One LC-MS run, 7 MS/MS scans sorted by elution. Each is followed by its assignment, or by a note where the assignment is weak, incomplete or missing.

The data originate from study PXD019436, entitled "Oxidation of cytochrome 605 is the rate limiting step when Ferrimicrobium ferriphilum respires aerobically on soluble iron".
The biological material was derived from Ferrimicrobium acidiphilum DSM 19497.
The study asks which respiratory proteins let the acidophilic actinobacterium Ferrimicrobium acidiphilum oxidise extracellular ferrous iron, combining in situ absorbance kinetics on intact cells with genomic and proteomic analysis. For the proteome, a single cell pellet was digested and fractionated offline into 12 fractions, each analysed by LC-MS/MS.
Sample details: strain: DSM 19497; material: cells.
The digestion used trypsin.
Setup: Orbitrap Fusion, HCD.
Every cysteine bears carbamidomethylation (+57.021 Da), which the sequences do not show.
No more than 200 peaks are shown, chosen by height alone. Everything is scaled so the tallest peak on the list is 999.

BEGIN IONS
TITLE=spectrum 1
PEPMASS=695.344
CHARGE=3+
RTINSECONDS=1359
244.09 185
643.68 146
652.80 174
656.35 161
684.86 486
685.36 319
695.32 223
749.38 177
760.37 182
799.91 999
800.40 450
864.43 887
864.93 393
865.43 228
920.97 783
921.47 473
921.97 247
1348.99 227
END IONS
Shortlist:
- NELETEGYAPTVSHQRPR (very likely)
Calculated monoisotopic mass: 2083.0083 Da | Protein: Bifunctional (P)ppGpp synthase/hydrolase RelA (relA, A0A0D8FXI1) | Residues: 543-560 | Species: Ferrimicrobium acidiphilum | Residues the ladder does not order: N1-E2, Y8-R18
Fragment assignments:
* 656.35 = y_11²⁺
* 684.86 = y_12²⁺ +G
* 749.38 = y_13²⁺ +E
* 799.91 = y_14²⁺ +T
* 864.43 = y_15²⁺ +E
* 920.97 = y_16²⁺ +L
* 244.09 = b_2 +NE
* 685.36 = y_12²⁺ isotope
* 864.93 = y_15²⁺ isotope
* 865.43 = y_15²⁺ 2nd isotope
* 921.47 = y_16²⁺ isotope
* 921.97 = y_16²⁺ 2nd isotope

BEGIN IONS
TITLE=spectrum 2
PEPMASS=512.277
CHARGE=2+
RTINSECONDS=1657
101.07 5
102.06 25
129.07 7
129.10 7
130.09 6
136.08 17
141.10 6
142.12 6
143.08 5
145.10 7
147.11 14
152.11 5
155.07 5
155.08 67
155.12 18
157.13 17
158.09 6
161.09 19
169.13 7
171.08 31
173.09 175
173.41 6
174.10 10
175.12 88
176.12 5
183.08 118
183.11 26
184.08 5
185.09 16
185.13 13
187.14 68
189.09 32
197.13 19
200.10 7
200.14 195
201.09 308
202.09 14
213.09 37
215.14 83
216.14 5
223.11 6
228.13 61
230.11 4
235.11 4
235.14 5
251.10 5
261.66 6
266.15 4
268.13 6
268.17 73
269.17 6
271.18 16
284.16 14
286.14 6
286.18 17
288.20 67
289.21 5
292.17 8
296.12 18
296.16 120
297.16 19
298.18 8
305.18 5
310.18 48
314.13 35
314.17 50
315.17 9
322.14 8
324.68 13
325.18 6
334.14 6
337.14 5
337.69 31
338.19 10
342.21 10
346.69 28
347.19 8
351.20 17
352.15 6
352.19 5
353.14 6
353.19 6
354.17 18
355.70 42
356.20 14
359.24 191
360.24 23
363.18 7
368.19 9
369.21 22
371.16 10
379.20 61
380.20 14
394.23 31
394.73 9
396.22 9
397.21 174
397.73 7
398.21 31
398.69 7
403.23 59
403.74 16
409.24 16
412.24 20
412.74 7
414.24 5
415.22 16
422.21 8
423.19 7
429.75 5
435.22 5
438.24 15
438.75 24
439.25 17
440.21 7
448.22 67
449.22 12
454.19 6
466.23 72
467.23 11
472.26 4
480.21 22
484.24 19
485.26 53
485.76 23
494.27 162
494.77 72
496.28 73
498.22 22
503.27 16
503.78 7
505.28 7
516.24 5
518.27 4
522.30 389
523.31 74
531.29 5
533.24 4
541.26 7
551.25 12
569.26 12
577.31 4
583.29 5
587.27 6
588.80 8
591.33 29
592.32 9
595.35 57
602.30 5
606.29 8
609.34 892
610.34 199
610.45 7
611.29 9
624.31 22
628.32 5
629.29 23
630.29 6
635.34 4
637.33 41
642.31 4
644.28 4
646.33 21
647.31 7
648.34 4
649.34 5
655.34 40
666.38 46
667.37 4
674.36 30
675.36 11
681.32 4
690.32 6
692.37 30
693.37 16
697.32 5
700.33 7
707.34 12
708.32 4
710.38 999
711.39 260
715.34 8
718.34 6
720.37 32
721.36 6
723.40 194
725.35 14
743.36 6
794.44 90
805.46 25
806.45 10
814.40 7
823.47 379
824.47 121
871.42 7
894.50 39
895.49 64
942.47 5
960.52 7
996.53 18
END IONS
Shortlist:
- EALTSYALR (near certain)
Calculated monoisotopic mass: 1022.5397 Da | Protein: Aminopeptidase (pepN, A0A0D8FXE1) | Residues: 224-232 | Species: Ferrimicrobium acidiphilum | Residues the ladder does not order: none
Fragment assignments:
* 175.12 = y_1 +R
* 288.20 = y_2 +L
* 359.24 = y_3 +A
* 522.30 = y_4 +Y
* 261.66 = y_4²⁺
* 609.34 = y_5 +S
* 710.38 = y_6 +T
* 355.70 = y_6²⁺
* 823.47 = y_7 +L
* 412.24 = y_7²⁺
* 894.50 = y_8 +A
* 201.09 = b_2 +EA
* 314.17 = b_3 +L
* 415.22 = b_4 +T
* 158.09 = y_1-NH3
* 271.18 = y_2-NH3
* 342.21 = y_3-NH3
* 505.28 = y_4-NH3
* 591.33 = y_5-H2O
* 692.37 = y_6-H2O
* 346.69 = y_6-H2O²⁺
* 805.46 = y_7-H2O
* 403.23 = y_7-H2O²⁺
* 438.75 = y_8-H2O²⁺
* 183.08 = b_2-H2O
* 296.16 = b_3-H2O
* 397.21 = b_4-H2O
* 484.24 = b_5-H2O
* 647.31 = b_6-H2O
* 718.34 = b_7-H2O
* 102.06 = a_1
* 173.09 = a_2
* 286.18 = a_3
* 503.27 = precursor-H2O²⁺
* 157.13 = internal-AL-CO
* 161.09 = internal-TS-CO
* 171.08 = internal-TS-H2O
* 185.13 = internal-AL
* 187.14 = internal-LT-CO
* 189.09 = internal-TS
* 197.13 = internal-LT-H2O
* 215.14 = internal-LT
* 223.11 = internal-SY-CO
* 235.11 = internal-YA
* 251.10 = internal-SY
* 322.14 = internal-SYA
* 334.14 = internal-TSY-H2O
* 352.15 = internal-TSY
* 423.19 = internal-TSYA
* 435.22 = internal-SYAL
* 136.08 = imm. Y
* 174.10 = a_2 isotope
* 176.12 = y_1 isotope
* 184.08 = b_2-H2O isotope
* 202.09 = b_2 isotope
* 216.14 = internal-LT isotope
* 289.21 = y_2 isotope
* 347.19 = y_6-H2O²⁺ isotope
* 356.20 = y_6²⁺ isotope
* 360.24 = y_3 isotope
* 398.21 = b_4-H2O isotope
* 403.74 = y_7-H2O²⁺ isotope
* 412.74 = y_7²⁺ isotope
* 503.78 = precursor-H2O²⁺ isotope
* 523.31 = y_4 isotope
* 610.34 = y_5 isotope
* 693.37 = y_6-H2O isotope
* 711.39 = y_6 isotope
* 824.47 = y_7 isotope

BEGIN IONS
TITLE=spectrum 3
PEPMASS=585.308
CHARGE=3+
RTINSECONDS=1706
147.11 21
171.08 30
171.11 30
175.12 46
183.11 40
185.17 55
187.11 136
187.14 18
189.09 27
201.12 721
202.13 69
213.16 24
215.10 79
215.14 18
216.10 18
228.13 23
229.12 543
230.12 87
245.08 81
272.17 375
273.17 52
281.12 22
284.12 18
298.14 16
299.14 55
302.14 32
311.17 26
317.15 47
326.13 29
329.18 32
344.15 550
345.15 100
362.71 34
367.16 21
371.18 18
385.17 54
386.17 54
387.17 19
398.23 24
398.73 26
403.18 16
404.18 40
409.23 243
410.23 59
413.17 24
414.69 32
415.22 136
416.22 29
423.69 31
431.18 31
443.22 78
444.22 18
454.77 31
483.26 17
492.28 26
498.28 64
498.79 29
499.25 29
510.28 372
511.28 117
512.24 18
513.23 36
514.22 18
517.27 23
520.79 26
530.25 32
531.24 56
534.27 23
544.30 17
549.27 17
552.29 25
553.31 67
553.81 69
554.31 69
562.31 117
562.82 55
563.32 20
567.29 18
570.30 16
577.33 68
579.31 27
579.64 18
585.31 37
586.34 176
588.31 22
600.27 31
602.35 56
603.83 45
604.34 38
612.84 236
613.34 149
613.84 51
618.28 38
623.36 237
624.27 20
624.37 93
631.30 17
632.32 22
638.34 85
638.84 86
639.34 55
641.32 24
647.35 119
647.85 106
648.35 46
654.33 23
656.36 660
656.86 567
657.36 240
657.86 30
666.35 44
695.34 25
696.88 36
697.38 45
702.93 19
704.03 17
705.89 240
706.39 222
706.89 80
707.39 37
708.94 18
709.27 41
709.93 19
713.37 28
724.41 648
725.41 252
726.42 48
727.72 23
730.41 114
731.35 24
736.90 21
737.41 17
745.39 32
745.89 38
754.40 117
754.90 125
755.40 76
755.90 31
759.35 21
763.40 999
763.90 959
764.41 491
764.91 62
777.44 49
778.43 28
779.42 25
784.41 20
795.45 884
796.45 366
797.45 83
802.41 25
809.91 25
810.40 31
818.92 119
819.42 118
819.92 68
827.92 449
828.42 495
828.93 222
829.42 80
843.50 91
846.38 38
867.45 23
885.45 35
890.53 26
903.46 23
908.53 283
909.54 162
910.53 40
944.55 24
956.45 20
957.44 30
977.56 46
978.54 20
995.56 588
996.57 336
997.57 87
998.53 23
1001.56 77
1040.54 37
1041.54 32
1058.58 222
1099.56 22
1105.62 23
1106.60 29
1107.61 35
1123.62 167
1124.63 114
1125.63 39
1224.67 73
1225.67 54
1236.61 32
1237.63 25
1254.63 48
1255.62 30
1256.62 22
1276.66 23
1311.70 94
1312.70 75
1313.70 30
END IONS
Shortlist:
- VEDVSTQSLATLTHPR (near certain)
Calculated monoisotopic mass: 1752.9006 Da | Protein: Arginine--tRNA ligase (argS, A0A0D8FYN6) | Residues: 441-456 | Species: Ferrimicrobium acidiphilum | Residues the ladder does not order: none
Fragment assignments:
* 175.12 = y_1 +R
* 272.17 = y_2 +P
* 409.23 = y_3 +H
* 510.28 = y_4 +T
* 623.36 = y_5 +L
* 724.41 = y_6 +T
* 362.71 = y_6²⁺
* 795.45 = y_7 +A
* 398.23 = y_7²⁺
* 908.53 = y_8 +L
* 454.77 = y_8²⁺
* 995.56 = y_9 +S
* 498.28 = y_9²⁺
* 1123.62 = y_10 +Q
* 562.31 = y_10²⁺
* 1224.67 = y_11 +T
* 612.84 = y_11²⁺
* 1311.70 = y_12 +S
* 656.36 = y_12²⁺
* 705.89 = y_13²⁺ +V
* 763.40 = y_14²⁺ +D
* 827.92 = y_15²⁺ +E
* 552.29 = y_15³⁺
* 229.12 = b_2 +VE
* 344.15 = b_3 +D
* 443.22 = b_4 +V
* 530.25 = b_5 +S
* 759.35 = b_7 +TQ
* 846.38 = b_8 +S
* 777.44 = y_7-H2O
* 778.43 = y_7-NH3
* 977.56 = y_9-H2O
* 978.54 = y_9-NH3
* 1105.62 = y_10-H2O
* 1106.60 = y_10-NH3
* 553.31 = y_10-H2O²⁺
* 553.81 = y_10-NH3²⁺
* 603.83 = y_11-H2O²⁺
* 647.35 = y_12-H2O²⁺
* 696.88 = y_13-H2O²⁺
* 697.38 = y_13-NH3²⁺
* 754.40 = y_14-H2O²⁺
* 818.92 = y_15-H2O²⁺
* 326.13 = b_3-H2O
* 512.24 = b_5-H2O
* 201.12 = a_2
* 415.22 = a_4
* 731.35 = a_7
* 579.31 = precursor-H2O³⁺
* 585.31 = precursor³⁺
* 171.08 = internal-ST-H2O
* 187.11 = internal-VS
* 187.14 = internal-TL-CO
* 189.09 = internal-ST
* 215.10 = internal-DV
* 215.14 = internal-TL
* 216.10 = internal-QS
* 245.08 = internal-ED
* 284.12 = internal-DVS-H2O
* 299.14 = internal-STQ-H2O
* 302.14 = internal-DVS
* 311.17 = internal-QSL-H2O
* 317.15 = internal-STQ
* 329.18 = internal-QSL
* 403.18 = internal-DVST
* 404.18 = internal-STQS
* 431.18 = internal-EDVS
* 202.13 = a_2 isotope
* 273.17 = y_2 isotope
* 345.15 = b_3 isotope
* 410.23 = y_3 isotope
* 416.22 = a_4 isotope
* 444.22 = b_4 isotope
* 498.79 = y_9²⁺ isotope
* 511.28 = y_4 isotope
* 554.31 = y_10-NH3²⁺ isotope
* 562.82 = y_10²⁺ isotope
* 563.32 = y_10²⁺ 2nd isotope
* 579.64 = precursor-H2O³⁺ isotope
* 604.34 = y_11-H2O²⁺ isotope
* 613.34 = y_11²⁺ isotope
* 613.84 = y_11²⁺ 2nd isotope
* 624.37 = y_5 isotope
* 647.85 = y_12-H2O²⁺ isotope
* 648.35 = y_12-H2O²⁺ 2nd isotope
* 656.86 = y_12²⁺ isotope
* 657.36 = y_12²⁺ 2nd isotope
* 657.86 = y_12²⁺ 3rd isotope
* 706.39 = y_13²⁺ isotope
* 706.89 = y_13²⁺ 2nd isotope
* 707.39 = y_13²⁺ 3rd isotope
* 725.41 = y_6 isotope
* 726.42 = y_6 2nd isotope
* 754.90 = y_14-H2O²⁺ isotope
* 755.40 = y_14-H2O²⁺ 2nd isotope
* 755.90 = y_14-H2O²⁺ 3rd isotope
* 763.90 = y_14²⁺ isotope
* 764.41 = y_14²⁺ 2nd isotope
* 764.91 = y_14²⁺ 3rd isotope
* 796.45 = y_7 isotope
* 797.45 = y_7 2nd isotope
* 819.42 = y_15-H2O²⁺ isotope
* 819.92 = y_15-H2O²⁺ 2nd isotope
* 828.42 = y_15²⁺ isotope
* 828.93 = y_15²⁺ 2nd isotope
* 909.54 = y_8 isotope
* 910.53 = y_8 2nd isotope
* 996.57 = y_9 isotope
* 997.57 = y_9 2nd isotope
* 1107.61 = y_10-NH3 isotope
* 1124.63 = y_10 isotope
* 1125.63 = y_10 2nd isotope
* 1225.67 = y_11 isotope
* 1312.70 = y_12 isotope
* 1313.70 = y_12 2nd isotope

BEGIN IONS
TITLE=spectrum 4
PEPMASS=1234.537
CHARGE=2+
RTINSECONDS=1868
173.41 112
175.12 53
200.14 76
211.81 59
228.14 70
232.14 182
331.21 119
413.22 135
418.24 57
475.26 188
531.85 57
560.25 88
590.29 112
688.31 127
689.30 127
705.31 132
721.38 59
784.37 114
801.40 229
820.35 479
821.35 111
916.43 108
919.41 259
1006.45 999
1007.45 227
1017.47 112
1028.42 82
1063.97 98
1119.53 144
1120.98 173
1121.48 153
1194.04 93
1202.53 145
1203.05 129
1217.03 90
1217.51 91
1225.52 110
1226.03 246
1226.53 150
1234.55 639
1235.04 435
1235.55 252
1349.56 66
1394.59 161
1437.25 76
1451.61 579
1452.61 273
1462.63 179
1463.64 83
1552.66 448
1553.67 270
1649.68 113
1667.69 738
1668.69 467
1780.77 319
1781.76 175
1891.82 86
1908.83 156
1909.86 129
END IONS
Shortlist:
- NINAM(ox)QLDTGCDISVDDDGSVGR (near certain)
Calculated monoisotopic mass: 2467.0591 Da | Protein: Polyribonucleotide nucleotidyltransferase (pnp, A0A0D8FYI0) | Residues: 596-618 | Species: Ferrimicrobium acidiphilum | Residues the ladder does not order: N1-I2, N3-A4, C11-D12
Fragment assignments:
* 175.12 = y_1 +R
* 232.14 = y_2 +G
* 331.21 = y_3 +V
* 418.24 = y_4 +S
* 475.26 = y_5 +G
* 590.29 = y_6 +D
* 705.31 = y_7 +D
* 820.35 = y_8 +D
* 919.41 = y_9 +V
* 1006.45 = y_10 +S
* 1119.53 = y_11 +I
* 1394.59 = y_13 +CD
* 1451.61 = y_14 +G
* 1552.66 = y_15 +T
* 1667.69 = y_16 +D
* 1780.77 = y_17 +L
* 1908.83 = y_18 +Q
* 1120.98 = y_21²⁺ +NAM(ox)
* 228.14 = b_2 +NI
* 413.22 = b_4 +NA
* 560.25 = b_5 +M(ox)
* 688.31 = b_6 +Q
* 801.40 = b_7 +L
* 916.43 = b_8 +D
* 1017.47 = b_9 +T
* 1349.56 = b_12 +GCD
* 1462.63 = b_13 +I
* 1649.68 = y_16-H2O
* 1891.82 = y_18-NH3
* 784.37 = b_7-NH3
* 200.14 = a_2
* 1225.52 = precursor-H2O²⁺
* 1226.03 = precursor-NH3²⁺
* 821.35 = y_8 isotope
* 1007.45 = y_10 isotope
* 1121.48 = y_21²⁺ isotope
* 1226.53 = precursor-NH3²⁺ isotope
* 1452.61 = y_14 isotope
* 1463.64 = b_13 isotope
* 1553.67 = y_15 isotope
* 1668.69 = y_16 isotope

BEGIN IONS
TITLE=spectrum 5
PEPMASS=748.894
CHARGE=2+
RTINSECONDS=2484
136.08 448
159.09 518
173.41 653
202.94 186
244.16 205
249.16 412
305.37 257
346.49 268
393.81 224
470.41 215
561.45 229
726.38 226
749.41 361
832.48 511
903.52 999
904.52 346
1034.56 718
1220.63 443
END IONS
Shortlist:
- LYWMAADAITITK (very likely)
Calculated monoisotopic mass: 1495.7745 Da | Protein: Transport permease protein (drrB, A0A0D8FX84) | Residues: 15-27 | Species: Ferrimicrobium acidiphilum | Residues the ladder does not order: L1-Y2, A6-K13
Fragment assignments:
* 832.48 = y_8
* 903.52 = y_9 +A
* 1034.56 = y_10 +M
* 1220.63 = y_11 +W
* 249.16 = a_2
* 136.08 = imm. Y
* 159.09 = imm. W
* 904.52 = y_9 isotope

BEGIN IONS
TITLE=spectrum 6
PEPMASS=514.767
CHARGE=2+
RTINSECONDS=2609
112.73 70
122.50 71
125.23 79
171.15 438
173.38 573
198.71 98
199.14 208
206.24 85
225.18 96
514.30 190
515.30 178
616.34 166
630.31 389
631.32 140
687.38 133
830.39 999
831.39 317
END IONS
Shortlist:
- VVAEPDEAAK (toss-up)
Fragment assignments:
* 630.31 = y_6
* 830.39 = y_8 +AE
* 199.14 = b_2 +VV
* 171.15 = a_2
* 631.32 = y_6 isotope
* 831.39 = y_8 isotope

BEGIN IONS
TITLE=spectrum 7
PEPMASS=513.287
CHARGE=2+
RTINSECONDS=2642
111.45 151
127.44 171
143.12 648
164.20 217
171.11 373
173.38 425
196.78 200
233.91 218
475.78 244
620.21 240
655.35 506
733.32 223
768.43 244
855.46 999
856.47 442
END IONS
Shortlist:
- GLSLFFVDK (very likely)
Calculated monoisotopic mass: 1024.5593 Da | Protein: Acyl-CoA dehydrogenase (mmgC2, A0A0D8FX33) | Residues: 305-313 | Species: Ferrimicrobium acidiphilum | Residues the ladder does not order: G1-L2, F5-K9
Fragment assignments:
* 655.35 = y_5
* 768.43 = y_6 +L
* 855.46 = y_7 +S
* 171.11 = b_2 +GL
* 475.78 = y_8-H2O²⁺
* 143.12 = a_2
* 856.47 = y_7 isotope